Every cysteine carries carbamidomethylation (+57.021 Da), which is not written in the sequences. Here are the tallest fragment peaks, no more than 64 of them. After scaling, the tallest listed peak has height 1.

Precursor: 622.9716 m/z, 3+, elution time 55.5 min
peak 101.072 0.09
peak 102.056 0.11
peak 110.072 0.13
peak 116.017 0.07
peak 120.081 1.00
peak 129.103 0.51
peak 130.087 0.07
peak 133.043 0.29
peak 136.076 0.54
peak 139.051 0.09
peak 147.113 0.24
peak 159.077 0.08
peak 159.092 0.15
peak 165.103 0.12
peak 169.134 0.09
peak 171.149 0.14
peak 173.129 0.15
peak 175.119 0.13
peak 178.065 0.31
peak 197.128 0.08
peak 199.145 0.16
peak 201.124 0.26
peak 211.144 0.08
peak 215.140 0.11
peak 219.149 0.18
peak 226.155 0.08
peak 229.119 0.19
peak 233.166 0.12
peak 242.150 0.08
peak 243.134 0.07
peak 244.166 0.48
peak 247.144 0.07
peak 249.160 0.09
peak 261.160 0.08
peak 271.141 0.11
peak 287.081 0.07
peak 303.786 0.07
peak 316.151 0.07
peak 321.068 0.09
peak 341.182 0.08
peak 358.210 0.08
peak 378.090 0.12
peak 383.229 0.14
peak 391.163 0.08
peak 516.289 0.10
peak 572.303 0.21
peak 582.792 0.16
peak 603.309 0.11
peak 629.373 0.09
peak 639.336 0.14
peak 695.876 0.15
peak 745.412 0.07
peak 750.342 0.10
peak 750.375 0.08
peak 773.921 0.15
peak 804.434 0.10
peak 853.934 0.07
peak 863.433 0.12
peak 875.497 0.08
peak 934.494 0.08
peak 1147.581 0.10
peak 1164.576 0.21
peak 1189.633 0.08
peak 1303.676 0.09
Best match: CCGVLSYRDWVLNPK
Conf.: 99%
Precursor error: +0.7 ppm; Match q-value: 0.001; Measured neutral mass: 1865.893 Da; Order not fixed by the main ion series: S6-L12
Ions assigned:
| m/z | ion |
|---|---|
| 136.076 | imm(Y) |
| 129.103 | y1-H2O |
| 244.166 | y2 |
| 133.043 | a1 |
| 147.113 | y1 |
| 159.092 | imm(W) |
| 773.921 | y13²⁺ |
| 695.876 | y11²⁺ |
| 639.336 | y10²⁺ |
| 378.090 | b3 |
| 321.068 | b2 |
| 358.210 | y3 |
| 341.182 | y3-NH3 |
| 226.155 | y2-H2O |
| 130.087 | y1-NH3 |
| 745.412 | y12²⁺ |
| 853.934 | y14²⁺ |

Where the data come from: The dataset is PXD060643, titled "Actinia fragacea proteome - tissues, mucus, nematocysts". The sample originates from Actinia fragacea. The sample: extract: SDT buffer protein extract, trypsin digest. Protease: trypsin. Spectra were acquired by HCD fragmentation; the instrument was Q Exactive HF.